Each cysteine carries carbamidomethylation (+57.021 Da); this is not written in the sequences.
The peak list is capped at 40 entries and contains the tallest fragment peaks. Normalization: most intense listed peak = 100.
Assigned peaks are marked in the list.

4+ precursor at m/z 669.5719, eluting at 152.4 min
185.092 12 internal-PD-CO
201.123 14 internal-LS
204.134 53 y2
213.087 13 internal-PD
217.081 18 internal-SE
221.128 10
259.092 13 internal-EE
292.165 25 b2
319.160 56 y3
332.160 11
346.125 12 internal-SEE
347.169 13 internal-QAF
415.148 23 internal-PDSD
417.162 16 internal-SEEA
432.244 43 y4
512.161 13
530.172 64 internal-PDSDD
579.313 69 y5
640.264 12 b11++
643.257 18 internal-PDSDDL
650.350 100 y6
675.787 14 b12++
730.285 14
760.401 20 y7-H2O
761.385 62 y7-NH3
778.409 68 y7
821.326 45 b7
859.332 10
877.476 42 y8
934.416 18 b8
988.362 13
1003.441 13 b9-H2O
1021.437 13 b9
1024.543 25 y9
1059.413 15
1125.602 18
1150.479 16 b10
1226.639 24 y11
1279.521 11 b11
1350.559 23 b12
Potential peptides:
  YKPDSDDLSEEAVTTFVQAFLDGK 99%
Chemical formula: C119H179N27O43
Share of listed intensity explained: 90%
Bonds covered: 16 of 23
Protein match: Protein disulfide-isomerase (MEDL_49254, A0A8S3TYR7)
Residues: 323-346
Organism: Mytilus edulis
Stretches of unproven order: Y1-K2, P3-D7, G23-K24

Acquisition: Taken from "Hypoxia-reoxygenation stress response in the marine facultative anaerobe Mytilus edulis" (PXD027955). Sample from Mytilus edulis. Experimental condition: material: digestive gland mitochondria; extract: phosphoprotein enrichment; treatment: normoxic control. For digestion, trypsin was used. Acquisition was done on Q Exactive.